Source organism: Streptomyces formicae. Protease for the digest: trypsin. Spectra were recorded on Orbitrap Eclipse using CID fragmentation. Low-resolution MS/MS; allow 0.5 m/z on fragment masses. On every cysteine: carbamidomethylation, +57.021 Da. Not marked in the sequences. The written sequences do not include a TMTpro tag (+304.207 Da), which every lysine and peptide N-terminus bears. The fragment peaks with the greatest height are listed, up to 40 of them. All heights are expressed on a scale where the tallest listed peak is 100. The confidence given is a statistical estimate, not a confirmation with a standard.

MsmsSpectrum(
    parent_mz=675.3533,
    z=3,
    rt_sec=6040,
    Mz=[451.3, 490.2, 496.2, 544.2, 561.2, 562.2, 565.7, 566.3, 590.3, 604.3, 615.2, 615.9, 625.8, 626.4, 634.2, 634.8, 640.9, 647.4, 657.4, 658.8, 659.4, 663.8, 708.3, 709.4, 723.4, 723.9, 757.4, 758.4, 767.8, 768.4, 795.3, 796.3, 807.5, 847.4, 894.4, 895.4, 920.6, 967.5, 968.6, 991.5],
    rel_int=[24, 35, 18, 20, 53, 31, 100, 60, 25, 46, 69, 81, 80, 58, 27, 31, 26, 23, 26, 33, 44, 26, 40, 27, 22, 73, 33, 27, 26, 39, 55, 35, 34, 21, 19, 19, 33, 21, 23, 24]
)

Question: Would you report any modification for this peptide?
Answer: No, none.

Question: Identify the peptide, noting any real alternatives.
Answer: FGFTPLYVSFADAER
How sure: 99%

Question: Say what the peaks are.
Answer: b7^2 (565.7), b8^2 (615.2), y7 (795.3), y5 (561.2), y6 (708.3), b11^2 (768.4), y4 (490.2), y7 13C (796.3), b9^2 (658.8), b4 (757.4), y11^2 (634.2), b10-H2O^2 (723.4), b6 (967.5), y5-NH3 (544.2), y8 (894.4)

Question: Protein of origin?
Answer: Kynureninase (kynU, A0A291QCQ2), residues 390 to 404.